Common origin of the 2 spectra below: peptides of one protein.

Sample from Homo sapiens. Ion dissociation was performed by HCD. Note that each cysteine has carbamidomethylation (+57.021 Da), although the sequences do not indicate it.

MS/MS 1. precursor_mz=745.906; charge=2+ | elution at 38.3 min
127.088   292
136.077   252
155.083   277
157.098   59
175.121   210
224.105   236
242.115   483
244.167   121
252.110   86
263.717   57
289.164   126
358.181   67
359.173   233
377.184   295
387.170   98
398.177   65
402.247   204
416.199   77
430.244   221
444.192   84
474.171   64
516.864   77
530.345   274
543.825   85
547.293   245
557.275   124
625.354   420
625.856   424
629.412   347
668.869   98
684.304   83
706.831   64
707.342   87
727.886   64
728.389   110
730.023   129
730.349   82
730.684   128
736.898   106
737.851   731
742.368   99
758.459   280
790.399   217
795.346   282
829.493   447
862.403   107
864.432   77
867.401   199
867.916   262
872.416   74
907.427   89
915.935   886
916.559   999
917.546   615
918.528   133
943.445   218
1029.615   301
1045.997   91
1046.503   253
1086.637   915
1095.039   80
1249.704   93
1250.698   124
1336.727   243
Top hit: GPSYGLSAEVKNRL
Confidence: very strong, 99%
Peak assignments: 1086.64 = y10, 242.12 = b3, 829.49 = y7, 625.86 = y11 2+ isotope, 625.35 = y11 2+, 629.41 = y5, 1029.62 = y9, 127.09 = a2, 758.46 = y6, 155.08 = b2, 530.35 = y4, 136.08 = immonium Y, 1336.73 = y12, 224.11 = b3-H2O, 402.25 = y3, 557.28 = b6-H2O, 1250.70 = y11 isotope, 862.40 = b9, 736.90 = precursor-H2O 2+, 668.87 = y12 2+, 387.17 = b4-H2O, 1249.70 = y11, 543.83 = y10 2+, 444.19 = b5-H2O

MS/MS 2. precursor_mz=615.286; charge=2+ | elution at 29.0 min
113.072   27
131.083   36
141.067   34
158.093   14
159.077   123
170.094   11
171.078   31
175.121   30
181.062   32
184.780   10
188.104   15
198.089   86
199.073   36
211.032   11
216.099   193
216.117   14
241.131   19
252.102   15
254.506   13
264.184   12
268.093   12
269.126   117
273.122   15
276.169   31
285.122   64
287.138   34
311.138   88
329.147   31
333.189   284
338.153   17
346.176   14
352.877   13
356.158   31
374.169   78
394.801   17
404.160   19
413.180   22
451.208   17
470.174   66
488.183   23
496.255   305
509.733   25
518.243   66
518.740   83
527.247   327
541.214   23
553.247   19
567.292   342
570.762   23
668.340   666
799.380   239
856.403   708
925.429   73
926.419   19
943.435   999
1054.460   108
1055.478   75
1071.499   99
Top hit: ASQSGMTAYGTR
Confidence: very strong, 99%
Peak assignments: 943.44 = y9, 856.40 = y8, 668.34 = y6, 567.29 = y5, 527.25 = y10-H2O 2+, 496.26 = y4, 333.19 = y3, 799.38 = y7, 216.10 = internal-SQ, 159.08 = b2, 269.13 = b3-H2O, 1054.46 = y10-NH3, 1071.50 = y10, 198.09 = internal-SQ-H2O, 374.17 = b4, 925.43 = y9-H2O, 131.08 = a2, 141.07 = b2-H2O, 287.14 = b3, 276.17 = y2, 356.16 = b4-H2O, 175.12 = y1, 570.76 = y11-H2O 2+, 413.18 = b5-H2O, 404.16 = internal-QSGM, 926.42 = y9-NH3, 188.10 = internal-SQ-CO, 273.12 = internal-QSG, 158.09 = y1-NH3, 346.18 = a4

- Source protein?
  Calponin-2 (CNN2, Q99439).

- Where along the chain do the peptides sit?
  GPSYGLSAEVKNRL (9-22), ASQSGMTAYGTR (176-187).

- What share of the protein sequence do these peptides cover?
  Of 309 residues, they cover 26 (8%).